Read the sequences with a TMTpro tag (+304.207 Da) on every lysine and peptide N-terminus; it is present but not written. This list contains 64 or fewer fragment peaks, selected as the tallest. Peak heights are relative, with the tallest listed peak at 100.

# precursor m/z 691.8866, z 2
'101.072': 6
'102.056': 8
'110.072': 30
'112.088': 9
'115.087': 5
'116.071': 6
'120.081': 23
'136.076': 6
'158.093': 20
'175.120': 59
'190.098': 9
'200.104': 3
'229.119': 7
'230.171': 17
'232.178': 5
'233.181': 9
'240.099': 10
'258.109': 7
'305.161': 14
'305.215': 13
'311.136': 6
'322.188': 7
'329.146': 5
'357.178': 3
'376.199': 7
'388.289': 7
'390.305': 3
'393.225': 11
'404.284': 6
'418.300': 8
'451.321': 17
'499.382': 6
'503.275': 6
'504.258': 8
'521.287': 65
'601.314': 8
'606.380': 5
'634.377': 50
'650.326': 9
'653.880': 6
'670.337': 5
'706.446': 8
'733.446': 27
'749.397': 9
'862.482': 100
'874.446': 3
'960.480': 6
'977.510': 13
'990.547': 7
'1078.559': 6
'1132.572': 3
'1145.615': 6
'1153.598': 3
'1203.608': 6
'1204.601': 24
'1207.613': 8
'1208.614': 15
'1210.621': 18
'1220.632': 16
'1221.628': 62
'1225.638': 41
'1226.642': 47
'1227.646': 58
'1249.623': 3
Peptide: TDLVEQAFR, probability 99%
Modified residues: only the fixed ones | Formula: C55[13C]7H100N14[15N]2O19 | Calculated mass: 1381.7526 Da | Explained intensity: 52% | Protein: Protein-L-isoaspartate O-methyltransferase domain-containing protein 2 (Pcmtd2, Q8BHD8) | Taxon: Mus musculus | Neutral mass: 1381.759 Da | Order taken from the database: none
Fragment annotation:
b5 862.482
b2 521.287
y1 175.120
b3 634.377
b4 733.446
immonium F 120.081
y1-NH3 158.093
y2-NH3 305.161
cleaved tag 305.215
y8 977.510
y3 393.225
int. EQ-H2O 240.099
immonium R-NH3 112.088
y5 650.326
y6 749.397
immonium E 102.056
y4-NH3 504.258
y3-NH3 376.199
y2 322.188
b6 990.547
int. DL 229.119
int. EQ 258.109
immonium Q 101.072
int. EQA-H2O 311.136
b2-H2O 503.275
y8-NH3 960.480
int. EQA 329.146
a3 606.380
int. VEQ 357.178
int. QA 200.104

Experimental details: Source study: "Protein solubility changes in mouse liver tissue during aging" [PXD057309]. Sample origin: Mus musculus. Sample conditions: run type: fraction series; material: liver; fraction: 40. Digestion was done with trypsin. The fragmentation method was HCD, and the measurements were made on Orbitrap Exploris 480.